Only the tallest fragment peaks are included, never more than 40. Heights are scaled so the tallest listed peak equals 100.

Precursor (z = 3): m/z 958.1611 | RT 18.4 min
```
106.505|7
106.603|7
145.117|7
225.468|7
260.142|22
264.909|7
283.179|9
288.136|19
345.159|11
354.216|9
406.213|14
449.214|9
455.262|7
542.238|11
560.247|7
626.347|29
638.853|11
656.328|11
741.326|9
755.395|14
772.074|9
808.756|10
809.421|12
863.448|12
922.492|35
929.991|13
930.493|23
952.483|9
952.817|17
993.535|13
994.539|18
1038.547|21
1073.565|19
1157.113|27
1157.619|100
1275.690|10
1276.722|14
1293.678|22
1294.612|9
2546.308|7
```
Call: TWGSQPAASKPAGEAASPGKAPAQPPAWR - fairly high
Molecular formula: C128H194N38O38
Monoisotopic mass: 2871.4416 Da
Mass error: +6.9 ppm
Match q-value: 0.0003
Protein: Multifunctional fusion protein (msrB, A0A4P6I3A7)
Protein positions: 215-243
Precursor neutral mass: 2871.461 Da
Ion assignments: 922.49 (y8), 626.35 (y5), 1157.11 (y24^2), 930.49 (y19^2 13C), 260.14 (a2), 288.14 (b2), 952.82 (prec-NH3^3 13C), 993.54 (y9), 929.99 (y19^2), 345.16 (b3), 542.24 (b5-H2O), 1275.69 (y12), 283.18 (internal PGK), 354.22 (internal KPAG), 952.48 (prec-NH3^3), 455.26 (internal PAASK), 560.25 (b5)

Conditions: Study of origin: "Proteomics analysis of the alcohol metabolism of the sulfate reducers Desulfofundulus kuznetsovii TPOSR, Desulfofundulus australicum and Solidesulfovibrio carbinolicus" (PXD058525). Sample details: material: cells; genotype: wild type; treatment: electron donor: ethanol; dose: 20 mM; medium: sulfate basal medium with cobalt and vitamin B12; time: mid-exponential phase. The protease here was trypsin. MS instrument: Orbitrap Exploris 480 | fragmentation: HCD.